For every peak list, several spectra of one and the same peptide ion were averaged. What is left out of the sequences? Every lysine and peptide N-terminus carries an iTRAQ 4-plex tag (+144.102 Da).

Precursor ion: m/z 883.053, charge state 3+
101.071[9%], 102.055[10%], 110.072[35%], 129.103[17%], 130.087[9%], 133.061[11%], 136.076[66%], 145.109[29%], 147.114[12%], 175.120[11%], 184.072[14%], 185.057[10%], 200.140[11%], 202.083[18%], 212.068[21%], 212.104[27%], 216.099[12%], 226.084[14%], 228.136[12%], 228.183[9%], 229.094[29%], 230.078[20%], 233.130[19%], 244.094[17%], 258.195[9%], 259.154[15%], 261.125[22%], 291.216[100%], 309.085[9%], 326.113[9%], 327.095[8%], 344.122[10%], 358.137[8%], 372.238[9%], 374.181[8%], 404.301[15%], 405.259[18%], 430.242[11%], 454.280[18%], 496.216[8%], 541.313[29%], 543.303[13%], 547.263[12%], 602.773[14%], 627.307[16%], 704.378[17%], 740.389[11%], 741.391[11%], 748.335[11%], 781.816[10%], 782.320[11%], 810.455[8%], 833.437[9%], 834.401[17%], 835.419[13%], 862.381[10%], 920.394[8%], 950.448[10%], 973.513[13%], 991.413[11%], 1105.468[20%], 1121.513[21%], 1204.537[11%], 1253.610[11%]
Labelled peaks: 291.216 = y1; 136.076 = immonium Y; 145.109 = cleaved tag; 541.313 = y3; 1105.468 = b9; 454.280 = y2; 704.378 = y4; 835.419 = y5; 547.263 = b4; 1204.537 = b10; 748.335 = b6; 102.055 = immonium E; 950.448 = y6; 862.381 = b7; 358.137 = NNE internal
Peptide: SSNNSNNENVYSNEDMYSYK (99%)
PTMs: only the fixed ones
Intensity explained: 35%
Order taken from the database: S1-N4, S5-N6, E8-N9, Y11-E14

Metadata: Sample: Plasmodium falciparum. The peptide ions were fragmented by HCD.